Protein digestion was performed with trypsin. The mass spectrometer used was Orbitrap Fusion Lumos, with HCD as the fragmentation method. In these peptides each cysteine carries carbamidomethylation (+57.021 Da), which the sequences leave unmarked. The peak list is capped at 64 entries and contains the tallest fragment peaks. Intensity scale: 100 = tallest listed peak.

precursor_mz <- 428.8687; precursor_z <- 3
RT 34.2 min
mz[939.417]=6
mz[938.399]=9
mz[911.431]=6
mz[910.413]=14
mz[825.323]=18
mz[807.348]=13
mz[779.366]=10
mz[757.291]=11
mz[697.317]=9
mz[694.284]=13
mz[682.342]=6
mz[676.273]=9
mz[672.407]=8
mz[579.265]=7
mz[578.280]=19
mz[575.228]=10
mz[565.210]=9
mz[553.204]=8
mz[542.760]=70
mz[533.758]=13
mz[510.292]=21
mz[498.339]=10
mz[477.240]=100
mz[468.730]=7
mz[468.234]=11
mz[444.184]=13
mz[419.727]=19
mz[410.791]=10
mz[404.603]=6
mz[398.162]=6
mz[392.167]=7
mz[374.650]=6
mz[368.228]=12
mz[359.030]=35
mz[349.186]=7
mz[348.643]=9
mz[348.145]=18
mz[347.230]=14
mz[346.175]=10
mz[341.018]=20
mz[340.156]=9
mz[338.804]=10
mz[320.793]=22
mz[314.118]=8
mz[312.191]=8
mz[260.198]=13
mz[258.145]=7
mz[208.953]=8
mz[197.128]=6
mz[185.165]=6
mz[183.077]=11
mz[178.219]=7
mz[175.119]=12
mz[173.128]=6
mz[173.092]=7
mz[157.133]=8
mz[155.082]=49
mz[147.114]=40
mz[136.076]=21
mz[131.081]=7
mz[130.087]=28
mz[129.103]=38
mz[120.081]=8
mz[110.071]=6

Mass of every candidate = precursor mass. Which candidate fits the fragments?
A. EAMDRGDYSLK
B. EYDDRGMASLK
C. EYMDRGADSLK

The answer is A, EAMDRGDYSLK.

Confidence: 99%
Peak assignments: [(147.11, "y1 +K"), (260.20, "y2 +L"), (347.23, "y3 +S"), (510.29, "y4 +Y"), (682.34, "y6 +GD"), (419.73, "y7^2+ +R"), (477.24, "y8^2+ +D"), (542.76, "y9^2+ +M"), (578.28, "y10^2+ +A"), (129.10, "y1-H2O"), (130.09, "y1-NH3"), (468.23, "y8-H2O^2+"), (468.73, "y8-NH3^2+"), (533.76, "y9-H2O^2+"), (183.08, "b2-H2O"), (314.12, "b3-H2O"), (757.29, "b7-H2O"), (173.09, "a2"), (444.18, "int. DRGD"), (136.08, "immonium Y")]